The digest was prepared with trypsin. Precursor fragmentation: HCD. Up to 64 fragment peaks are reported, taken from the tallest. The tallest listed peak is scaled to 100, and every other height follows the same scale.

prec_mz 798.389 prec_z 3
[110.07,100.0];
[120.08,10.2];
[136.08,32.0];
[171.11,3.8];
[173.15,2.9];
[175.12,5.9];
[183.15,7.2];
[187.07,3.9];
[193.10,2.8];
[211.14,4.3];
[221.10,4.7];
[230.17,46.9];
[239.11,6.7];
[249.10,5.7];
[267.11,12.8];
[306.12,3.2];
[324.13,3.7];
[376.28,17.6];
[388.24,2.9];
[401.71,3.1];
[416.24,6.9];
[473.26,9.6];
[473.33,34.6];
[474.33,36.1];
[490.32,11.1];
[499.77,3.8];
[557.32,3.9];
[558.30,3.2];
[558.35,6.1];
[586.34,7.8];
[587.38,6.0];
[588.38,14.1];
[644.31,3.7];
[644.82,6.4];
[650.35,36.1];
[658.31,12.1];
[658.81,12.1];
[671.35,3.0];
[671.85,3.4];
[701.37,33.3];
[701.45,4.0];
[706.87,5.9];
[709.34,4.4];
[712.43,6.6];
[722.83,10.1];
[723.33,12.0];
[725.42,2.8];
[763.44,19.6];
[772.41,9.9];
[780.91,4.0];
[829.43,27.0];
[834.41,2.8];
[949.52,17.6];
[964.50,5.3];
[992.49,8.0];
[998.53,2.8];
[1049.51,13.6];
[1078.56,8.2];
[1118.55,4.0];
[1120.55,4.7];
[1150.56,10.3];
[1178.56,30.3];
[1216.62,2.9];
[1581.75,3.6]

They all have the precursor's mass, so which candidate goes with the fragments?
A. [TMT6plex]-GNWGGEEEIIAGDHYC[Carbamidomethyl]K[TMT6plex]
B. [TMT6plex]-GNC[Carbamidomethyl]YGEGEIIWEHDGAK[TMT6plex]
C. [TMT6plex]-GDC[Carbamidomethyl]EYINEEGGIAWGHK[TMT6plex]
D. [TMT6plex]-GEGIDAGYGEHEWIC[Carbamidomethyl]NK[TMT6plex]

Selected: D, [TMT6plex]-GEGIDAGYGEHEWIC[Carbamidomethyl]NK[TMT6plex].

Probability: 0.99
Labelled peaks: imm. H 110.07, imm. Y 136.08, GI internal 171.11, EG internal 187.07, tag ion 230.17, EH-CO internal 239.11, EH-H2O internal 249.10, EH internal 267.11, GEH-H2O internal 306.12, GEH internal 324.13, y1 376.28, a2 388.24, b2 416.24, b3 473.26, y2 490.32, a4 558.35, b4 586.34, y3 650.35, b11²⁺ 658.31, b11²⁺ M+1 658.81, b5 701.37, b12²⁺ 722.83, b12²⁺ M+1 723.33, y4 763.44, b6 772.41, b7 829.43, y5 949.52, a8 964.50, b8 992.49, b9 1049.51, y6 1078.56, a10 1150.56, b10 1178.56